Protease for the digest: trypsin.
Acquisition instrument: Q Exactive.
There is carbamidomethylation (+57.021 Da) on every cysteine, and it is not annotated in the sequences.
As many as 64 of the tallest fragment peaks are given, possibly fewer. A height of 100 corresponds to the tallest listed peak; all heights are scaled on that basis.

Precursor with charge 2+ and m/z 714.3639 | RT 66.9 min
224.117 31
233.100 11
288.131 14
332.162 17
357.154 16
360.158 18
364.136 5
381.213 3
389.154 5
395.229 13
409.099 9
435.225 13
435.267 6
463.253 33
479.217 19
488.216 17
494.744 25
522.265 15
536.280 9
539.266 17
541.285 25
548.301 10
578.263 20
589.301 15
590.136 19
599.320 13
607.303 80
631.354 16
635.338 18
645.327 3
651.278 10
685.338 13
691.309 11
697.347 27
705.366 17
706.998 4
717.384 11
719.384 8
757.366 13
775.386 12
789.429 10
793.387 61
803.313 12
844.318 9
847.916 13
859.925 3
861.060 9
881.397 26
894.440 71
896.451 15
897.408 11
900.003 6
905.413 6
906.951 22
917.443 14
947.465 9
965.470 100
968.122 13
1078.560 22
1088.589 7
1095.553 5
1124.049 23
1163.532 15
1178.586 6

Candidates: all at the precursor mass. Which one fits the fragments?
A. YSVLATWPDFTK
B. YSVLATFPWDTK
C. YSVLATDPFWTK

A, i.e. YSVLATWPDFTK. Per candidate, the matched b and y ions number 8 for A, 6 for B and 6 for C.

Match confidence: confident, 99%
What each peak is:
965.47 → y8
607.30 → y5
894.44 → y7
793.39 → y6
463.25 → b4
1078.56 → y9
635.34 → b6
332.16 → b3-H2O
705.37 → precursor-H2O++
589.30 → y5-H2O
288.13 → int(TW)
395.23 → y3
775.39 → y6-H2O
947.47 → y8-H2O